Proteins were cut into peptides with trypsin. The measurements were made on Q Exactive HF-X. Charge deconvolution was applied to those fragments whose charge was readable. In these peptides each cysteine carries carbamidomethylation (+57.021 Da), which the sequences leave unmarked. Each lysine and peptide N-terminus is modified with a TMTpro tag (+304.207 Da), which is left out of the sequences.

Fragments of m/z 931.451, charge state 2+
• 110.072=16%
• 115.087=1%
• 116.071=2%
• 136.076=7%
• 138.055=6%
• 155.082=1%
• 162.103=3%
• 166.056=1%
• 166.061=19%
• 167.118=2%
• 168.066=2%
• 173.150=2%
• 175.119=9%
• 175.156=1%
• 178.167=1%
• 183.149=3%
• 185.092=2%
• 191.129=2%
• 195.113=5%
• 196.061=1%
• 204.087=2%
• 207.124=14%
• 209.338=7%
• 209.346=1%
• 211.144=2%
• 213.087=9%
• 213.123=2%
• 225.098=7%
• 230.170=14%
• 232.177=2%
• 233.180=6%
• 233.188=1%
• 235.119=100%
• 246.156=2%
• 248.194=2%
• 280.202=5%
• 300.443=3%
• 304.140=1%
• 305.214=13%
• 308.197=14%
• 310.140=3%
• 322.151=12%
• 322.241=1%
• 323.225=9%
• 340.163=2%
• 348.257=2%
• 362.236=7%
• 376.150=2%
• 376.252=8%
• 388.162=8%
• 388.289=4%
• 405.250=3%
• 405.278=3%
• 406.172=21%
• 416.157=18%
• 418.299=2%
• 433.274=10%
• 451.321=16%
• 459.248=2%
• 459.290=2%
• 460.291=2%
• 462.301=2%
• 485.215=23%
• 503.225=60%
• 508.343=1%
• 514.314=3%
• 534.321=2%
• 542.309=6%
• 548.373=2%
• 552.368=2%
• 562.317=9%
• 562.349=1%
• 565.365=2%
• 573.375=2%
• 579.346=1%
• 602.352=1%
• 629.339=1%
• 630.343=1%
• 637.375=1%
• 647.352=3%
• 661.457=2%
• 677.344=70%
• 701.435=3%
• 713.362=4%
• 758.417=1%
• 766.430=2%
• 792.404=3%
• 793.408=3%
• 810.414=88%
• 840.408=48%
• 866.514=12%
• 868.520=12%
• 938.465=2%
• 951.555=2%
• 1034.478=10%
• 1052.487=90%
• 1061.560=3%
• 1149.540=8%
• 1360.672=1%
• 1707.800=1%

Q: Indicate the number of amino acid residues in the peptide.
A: Number of residues: 14.

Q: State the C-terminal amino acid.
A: Y, tyrosine.

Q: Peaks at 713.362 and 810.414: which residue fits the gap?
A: Delta = 97.052; match: proline (P) (residue mass 97.053).

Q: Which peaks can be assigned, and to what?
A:
- y3+, 406.172
- y4+, 503.225
- y6+, 713.362
- y7+, 810.414
- b1+, 362.236
- b2+, 433.274
- b3+, 562.317
- b4+, 677.344
- b5+, 840.408
- b7+, 1052.487
- b8+, 1149.540
- y3-H2O+, 388.162
- y4-H2O+, 485.215
- y7-H2O+, 792.404
- b7-H2O+, 1034.478
- a2+, 405.278
- a3+, 534.321
- internal PP-CO, 167.118
- internal PI-CO, 183.149
- internal PD-CO, 185.092
- internal PP, 195.113
- internal PH-CO, 207.124
- internal PI, 211.144
- internal PD, 213.087
- internal HS, 225.098
- internal PH, 235.119
- internal PHS-H2O, 304.140
- internal PPI, 308.197
- internal PDP, 310.140
- internal PHS, 322.151
- internal DYP, 376.150
- internal PPIP, 405.250
- internal PPIPH, 542.309
- internal PPIPHS, 629.339
- imm. H, 110.072
- imm. Y, 136.076
- cleaved tag, 305.214

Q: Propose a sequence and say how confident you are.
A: GAEDYPDPPIPHSY
Reliability: 99%

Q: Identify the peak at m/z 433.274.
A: m/z 433.274 represents b2+, namely the first 2 residues (GA), charge 1+.

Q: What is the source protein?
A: Sorbin and SH3 domain-containing protein 2 (SORBS2, O94875), residues 1003 to 1016.